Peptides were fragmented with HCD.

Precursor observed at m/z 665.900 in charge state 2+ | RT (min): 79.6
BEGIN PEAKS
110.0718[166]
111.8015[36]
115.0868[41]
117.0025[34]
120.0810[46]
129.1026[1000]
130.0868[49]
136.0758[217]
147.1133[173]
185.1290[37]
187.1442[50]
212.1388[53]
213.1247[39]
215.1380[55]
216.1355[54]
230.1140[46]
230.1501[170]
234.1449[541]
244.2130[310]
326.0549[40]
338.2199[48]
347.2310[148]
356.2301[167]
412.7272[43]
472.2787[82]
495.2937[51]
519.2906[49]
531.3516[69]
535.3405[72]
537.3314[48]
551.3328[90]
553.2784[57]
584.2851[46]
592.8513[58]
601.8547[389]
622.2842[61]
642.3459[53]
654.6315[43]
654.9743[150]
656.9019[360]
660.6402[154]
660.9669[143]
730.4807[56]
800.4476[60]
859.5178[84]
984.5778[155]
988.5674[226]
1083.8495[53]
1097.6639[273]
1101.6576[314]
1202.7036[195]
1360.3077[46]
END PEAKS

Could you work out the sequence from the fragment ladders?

With a charge of 2+, the precursor at m/z 665.900 amounts to 1329.785 Da as a neutral molecule.

We read the y series from the C-terminus, starting from water plus a proton (19.018):
y1 147.1133: +128.0955 = K
y2 234.1449: +87.0316 = S
y3 347.2310: +113.0861 = L/I
y5 531.3516: +184.1206 = possibly A + L/I (order not shown)
y7 730.4807: +199.1291 = possibly A + K (order not shown)
y8 859.5178: +129.0371 = E
y9 988.5674: +129.0496 = E
y10 1101.6576: +113.0902 = L/I
y11 1202.7036: +101.0460 = T
The gap from the last y ion to the whole peptide (MH+) is 128.09, which corresponds to K

Take a proton (1.007) as the start and read the b series from the N-terminus:
b2 230.1501: +229.1428 = possibly K + T (order not shown)
b4 472.2787: +242.1286 = possibly E + L/I, or K + N (order not shown)
b? 800.4476: +328.1689 = an open gap
b? 984.5778: +184.1302 = possibly A + L/I (order not shown)
b? 1097.6639: +113.0861 = L/I
From the end of the b ladder to the whole peptide (MH+, less water): 215.12 = possibly K + S (order not shown)

Combined: KTLEE[199.1291][184.1302]LSK. These steps give only the mass of each gap. L stands for leucine or isoleucine, which have the same mass.

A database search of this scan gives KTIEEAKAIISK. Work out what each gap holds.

AK weighs 199.132, for the gap of 199.1291.
AI weighs 184.121, for the gap of 184.1302.
The peptide's calculated mass is 1329.787 Da.

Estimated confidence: confident
Peaks accounted for: 129.1026 = y1-H2O+, 130.0868 = y1-NH3+, 147.1133 = y1+, 185.1290 = internal AI, 187.1442 = internal TI-CO, 212.1388 = b2-H2O+, 213.1247 = b2-NH3+, 215.1380 = internal TI, 216.1355 = y2-H2O+, 230.1501 = b2+, 234.1449 = y2+, 347.2310 = y3+, 472.2787 = b4+, 531.3516 = y5+, 551.3328 = y10++, 584.2851 = b5-NH3+, 592.8513 = b11++, 601.8547 = y11++, 656.9019 = p-H2O++, 730.4807 = y7+, 800.4476 = b7+, 859.5178 = y8+, 984.5778 = b9+, 988.5674 = y9+, 1097.6639 = b10+, 1101.6576 = y10+, 1202.7036 = y11+